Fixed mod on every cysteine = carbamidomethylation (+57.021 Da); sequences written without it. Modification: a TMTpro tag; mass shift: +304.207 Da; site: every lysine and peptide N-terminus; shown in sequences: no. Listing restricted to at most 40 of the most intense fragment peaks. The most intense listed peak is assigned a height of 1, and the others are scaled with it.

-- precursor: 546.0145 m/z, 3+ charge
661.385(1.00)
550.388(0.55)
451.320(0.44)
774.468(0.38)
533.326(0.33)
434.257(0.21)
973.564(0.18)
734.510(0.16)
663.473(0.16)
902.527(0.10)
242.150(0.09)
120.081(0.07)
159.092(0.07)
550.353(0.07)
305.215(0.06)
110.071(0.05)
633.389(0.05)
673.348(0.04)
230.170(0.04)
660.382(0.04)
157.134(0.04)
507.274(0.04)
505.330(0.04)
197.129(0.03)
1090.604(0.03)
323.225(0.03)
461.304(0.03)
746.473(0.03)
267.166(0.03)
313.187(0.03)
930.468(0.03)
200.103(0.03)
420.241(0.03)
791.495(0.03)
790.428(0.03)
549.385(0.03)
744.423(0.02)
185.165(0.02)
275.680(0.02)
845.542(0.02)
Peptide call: EVQLQAIVK 0.99
Modifications: only the fixed ones; Monoisotopic mass: 1635.0216 Da; Explained intensity: 82%; Bond coverage: 8 of 8; Taxon: Rattus norvegicus; Neutral mass: 1635.022 Da; Order taken from the database: none
Identified fragments:
661.385,b(3)
550.388,y(2)
451.320,y(1)
774.468,b(4)
533.326,b(2)
434.257,b(1)
973.564,b(6)
734.510,y(4)
663.473,y(3)
902.527,b(5)
242.150,int QL
305.215,tag ion
633.389,a(3)
505.330,a(2)
746.473,a(4)
313.187,int LQA
200.103,int QA
845.542,y(5)-NH3

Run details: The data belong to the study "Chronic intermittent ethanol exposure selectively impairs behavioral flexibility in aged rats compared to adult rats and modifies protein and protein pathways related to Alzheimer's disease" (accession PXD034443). Sampled organism(s): Rattus norvegicus. Conditions of this sample: material: hippocampus; time: aged (70 weeks old at start); tmt mix: ethanol gavage and water gavage rats; fraction: 7. Proteins were cut into peptides with trypsin. The peptides were measured on Q Exactive HF.